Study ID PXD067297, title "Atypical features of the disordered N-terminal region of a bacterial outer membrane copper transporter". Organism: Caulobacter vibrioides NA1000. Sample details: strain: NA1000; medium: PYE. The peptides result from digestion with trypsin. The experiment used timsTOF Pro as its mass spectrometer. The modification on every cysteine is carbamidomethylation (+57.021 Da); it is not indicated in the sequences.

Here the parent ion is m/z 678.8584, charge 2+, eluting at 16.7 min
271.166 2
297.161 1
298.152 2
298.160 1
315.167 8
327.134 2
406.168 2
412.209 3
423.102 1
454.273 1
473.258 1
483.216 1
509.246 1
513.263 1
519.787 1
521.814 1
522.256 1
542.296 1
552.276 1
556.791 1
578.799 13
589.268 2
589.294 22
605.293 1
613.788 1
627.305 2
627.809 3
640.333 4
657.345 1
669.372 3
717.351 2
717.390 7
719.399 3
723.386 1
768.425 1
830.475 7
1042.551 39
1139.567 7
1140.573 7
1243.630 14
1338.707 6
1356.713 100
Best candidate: ISNPDLKPETSR
Confidence in the match: 99%
Alternatives: none found
PTMs: none
Calculated mass: 1355.7045 Da
Error: -1.7 ppm
Share of listed intensity explained: 83%
Bond coverage: 7 of 11
Protein match: TonB-dependent outer membrane channel HutA (hutA, A0A0H3CA06)
Residues: 515-526
Measured neutral mass: 1355.702 Da
Peptide ends: one end was not made by the enzyme
Assigned peaks: 589.294 (y5), 717.390 (y6), 830.475 (y7), 473.258 (y8++), 1042.551 (y9), 578.799 (y10++), 1243.630 (y11), 315.167 (b3), 640.333 (b6), 768.425 (b7), 513.263 (y9-NH3++), 1139.567 (y10-NH3), 1356.713 (prec), 1140.573 (y10-NH3 iso1)